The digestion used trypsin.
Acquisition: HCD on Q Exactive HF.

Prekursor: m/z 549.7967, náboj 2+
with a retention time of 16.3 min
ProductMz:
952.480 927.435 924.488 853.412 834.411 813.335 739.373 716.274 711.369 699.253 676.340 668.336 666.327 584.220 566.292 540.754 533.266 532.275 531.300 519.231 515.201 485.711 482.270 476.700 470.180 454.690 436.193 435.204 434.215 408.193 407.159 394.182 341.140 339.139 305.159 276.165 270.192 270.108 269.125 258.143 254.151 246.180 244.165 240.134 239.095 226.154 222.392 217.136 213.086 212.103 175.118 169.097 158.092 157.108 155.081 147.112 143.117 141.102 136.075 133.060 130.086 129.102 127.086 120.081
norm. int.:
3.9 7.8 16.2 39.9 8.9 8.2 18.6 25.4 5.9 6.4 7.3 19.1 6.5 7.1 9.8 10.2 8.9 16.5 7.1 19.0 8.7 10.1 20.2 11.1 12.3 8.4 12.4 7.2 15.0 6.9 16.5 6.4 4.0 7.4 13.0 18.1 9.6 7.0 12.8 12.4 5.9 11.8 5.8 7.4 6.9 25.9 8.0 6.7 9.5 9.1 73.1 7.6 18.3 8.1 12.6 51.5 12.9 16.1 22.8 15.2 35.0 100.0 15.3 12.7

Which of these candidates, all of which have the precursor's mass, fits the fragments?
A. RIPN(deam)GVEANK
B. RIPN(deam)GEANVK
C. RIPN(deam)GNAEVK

B, RIPN(deam)GEANVK.

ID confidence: very strong, 98%
What each peak is:
m/z 129.102: y1-H2O
m/z 147.112: y1
m/z 853.412: b8
m/z 130.086: y1-NH3
m/z 482.270: b4
m/z 668.336: b6
m/z 739.373: b7
m/z 924.488: a9
m/z 246.180: y2
m/z 270.192: b2
m/z 270.108: PN(deam)G internal
m/z 952.480: b9